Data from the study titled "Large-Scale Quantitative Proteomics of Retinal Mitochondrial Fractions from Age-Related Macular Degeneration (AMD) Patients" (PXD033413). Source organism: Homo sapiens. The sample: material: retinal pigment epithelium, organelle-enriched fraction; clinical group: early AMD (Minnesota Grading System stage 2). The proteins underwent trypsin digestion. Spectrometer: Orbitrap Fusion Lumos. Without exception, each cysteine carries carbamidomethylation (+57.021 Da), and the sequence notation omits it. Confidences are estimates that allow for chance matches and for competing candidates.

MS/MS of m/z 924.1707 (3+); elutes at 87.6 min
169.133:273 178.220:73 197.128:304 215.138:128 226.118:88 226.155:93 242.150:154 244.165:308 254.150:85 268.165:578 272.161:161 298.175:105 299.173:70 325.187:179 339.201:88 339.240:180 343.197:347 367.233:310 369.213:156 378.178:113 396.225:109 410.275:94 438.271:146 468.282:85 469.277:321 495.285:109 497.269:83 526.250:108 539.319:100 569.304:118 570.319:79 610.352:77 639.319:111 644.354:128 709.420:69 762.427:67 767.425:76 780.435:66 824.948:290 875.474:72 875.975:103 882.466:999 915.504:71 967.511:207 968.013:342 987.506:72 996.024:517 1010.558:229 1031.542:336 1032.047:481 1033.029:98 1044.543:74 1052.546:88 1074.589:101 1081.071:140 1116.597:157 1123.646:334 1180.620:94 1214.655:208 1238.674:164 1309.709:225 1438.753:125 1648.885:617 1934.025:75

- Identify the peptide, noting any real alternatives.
  AGITPVAVAGPSTPLEADLKPSQTPQPK
Assignment confidence: near certain, 99%

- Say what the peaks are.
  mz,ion
244.165,y2
469.277,y4
570.319,y5
882.466,y8
1010.558,y9
1123.646,y10
1238.674,y11
1309.709,y12
1438.753,y13
1648.885,y15
824.948,y15 2+
875.474,y16 2+
1934.025,y18
967.511,y18 2+
996.024,y19 2+
1031.542,y20 2+
1081.071,y21 2+
1116.597,y22 2+
1214.655,y24 2+
242.150,b3
343.197,b4
539.319,b6
610.352,b7
709.420,b8
226.155,y2-H2O
497.269,y9-NH3 2+
987.506,y19-NH3 2+
325.187,b4-H2O
169.133,int PV-CO
197.128,int PV
215.138,int IT
226.118,int PQ
254.150,int GIT-H2O
268.165,int PVA
272.161,int GIT
298.175,int TPV
299.173,int AVAG
339.240,int LKP
367.233,int PVAV
369.213,int GITP
438.271,int PVAVA
526.250,int PLEAD
875.975,y16 2+ 13C
968.013,y18 2+ 13C
1032.047,y20 2+ 13C

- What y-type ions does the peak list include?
  y2, y4, y5, y8, y9, y10, y11, y12, y13, y15, y16, y18, y19, y20, y21, y22 and y24.

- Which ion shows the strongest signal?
  The ion y8 gives the peak at m/z 882.466; it corresponds to the last 8 residues (PSQTPQPK), charge 1+.

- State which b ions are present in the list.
  b3, b4, b6, b7 and b8.